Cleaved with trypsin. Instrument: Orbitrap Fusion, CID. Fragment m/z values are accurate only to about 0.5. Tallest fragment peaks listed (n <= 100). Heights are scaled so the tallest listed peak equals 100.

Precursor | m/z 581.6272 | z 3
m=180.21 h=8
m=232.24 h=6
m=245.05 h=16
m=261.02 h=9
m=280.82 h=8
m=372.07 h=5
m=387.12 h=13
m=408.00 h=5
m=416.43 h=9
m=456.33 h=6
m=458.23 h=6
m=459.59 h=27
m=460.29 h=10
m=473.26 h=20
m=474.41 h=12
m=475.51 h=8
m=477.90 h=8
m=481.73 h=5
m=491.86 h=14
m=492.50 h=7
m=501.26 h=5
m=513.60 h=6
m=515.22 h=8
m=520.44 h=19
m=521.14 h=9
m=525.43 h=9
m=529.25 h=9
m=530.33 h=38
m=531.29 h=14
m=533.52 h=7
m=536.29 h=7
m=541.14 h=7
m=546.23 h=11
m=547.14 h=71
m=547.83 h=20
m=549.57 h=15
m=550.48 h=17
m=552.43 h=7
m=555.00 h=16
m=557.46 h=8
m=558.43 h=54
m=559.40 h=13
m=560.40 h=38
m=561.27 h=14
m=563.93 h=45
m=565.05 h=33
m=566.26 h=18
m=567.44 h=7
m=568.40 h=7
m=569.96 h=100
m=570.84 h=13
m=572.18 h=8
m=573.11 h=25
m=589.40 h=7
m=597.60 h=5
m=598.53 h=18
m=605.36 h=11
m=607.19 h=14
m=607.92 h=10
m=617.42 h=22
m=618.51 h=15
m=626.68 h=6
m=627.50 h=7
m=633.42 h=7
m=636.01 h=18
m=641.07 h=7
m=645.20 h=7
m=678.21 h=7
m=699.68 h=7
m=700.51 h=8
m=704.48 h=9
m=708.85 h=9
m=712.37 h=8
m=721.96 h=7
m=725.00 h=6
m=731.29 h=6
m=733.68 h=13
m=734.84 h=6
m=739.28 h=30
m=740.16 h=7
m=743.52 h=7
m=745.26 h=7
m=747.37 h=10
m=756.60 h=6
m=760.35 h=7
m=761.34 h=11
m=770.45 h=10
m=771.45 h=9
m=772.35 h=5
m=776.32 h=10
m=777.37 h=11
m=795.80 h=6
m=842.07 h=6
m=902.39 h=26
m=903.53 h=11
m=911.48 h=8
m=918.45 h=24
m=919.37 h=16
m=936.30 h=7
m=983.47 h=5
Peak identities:
- y(2)+ +GR, 232.24
- y(5)+ +GAL, 473.26
- y(6)+ +G, 530.33
- y(7)+ +S, 617.42
- y(8)+ +S, 704.48
- y(9)+ +G, 761.34
- y(18)+++, 558.43
- b(9)+, 911.48
- b(10)++ +A, 491.86
- b(11)++ +G, 520.44
- b(12)++ +S, 563.93
- b(13)++ +S, 607.19
- b(14)++ +G, 636.01
- b(17)++ +GAL, 756.60
- y(6)+ 13C, 531.29
Match: ADDPRLDGAAGSSGGALGR
Conf.: 99%
Formula: C69H115N25O28; Monoisotopic mass: 1741.8343 Da; Precursor error: +14.6 ppm; Intensity explained: 22%; Bond coverage: 8 of 18